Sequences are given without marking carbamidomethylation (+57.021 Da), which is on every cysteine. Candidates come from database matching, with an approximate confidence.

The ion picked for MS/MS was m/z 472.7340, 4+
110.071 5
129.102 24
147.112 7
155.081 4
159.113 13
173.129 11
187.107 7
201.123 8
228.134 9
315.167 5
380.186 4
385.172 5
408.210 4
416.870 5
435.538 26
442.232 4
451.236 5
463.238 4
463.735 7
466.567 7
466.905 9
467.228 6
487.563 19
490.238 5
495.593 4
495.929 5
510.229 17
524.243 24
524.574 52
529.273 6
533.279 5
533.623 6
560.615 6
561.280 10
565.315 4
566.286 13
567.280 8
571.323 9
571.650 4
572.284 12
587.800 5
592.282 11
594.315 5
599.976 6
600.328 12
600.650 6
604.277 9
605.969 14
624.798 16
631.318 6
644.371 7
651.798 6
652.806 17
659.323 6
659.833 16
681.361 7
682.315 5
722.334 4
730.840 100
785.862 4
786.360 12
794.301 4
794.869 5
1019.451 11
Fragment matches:
y7 794.301
y9 1019.451
y9^2 510.229
y11^2 624.798
y11^3 416.870
y12^2 682.315
y13^2 730.840
y13^3 487.563
y14^2 794.869
y16^3 592.282
b2 201.123
y13-17^2 722.334
y14-18^2 785.862
y14-17^2 786.360
a2 173.129
int(SVQ) 315.167
int(PDTK) 442.232
Interpretation: LSVQPDTKPKGCAGCNR (near certain, 99%)
Modifications: only the fixed ones | Elemental formula: C76H130N26O26S2 | Theoretical neutral mass: 1886.9091 Da | Precursor error: -1.2 ppm | Share of listed intensity explained: 36% | Bond coverage: 8 of 16 | Neutral mass: 1886.907 Da | Residues whose order the peaks leave open: T7-K8, P9-K10, G11-R17

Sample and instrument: Recorded for this sample: run type: standard. Peptide fragmentation: HCD. The sample consists of synthetic peptides.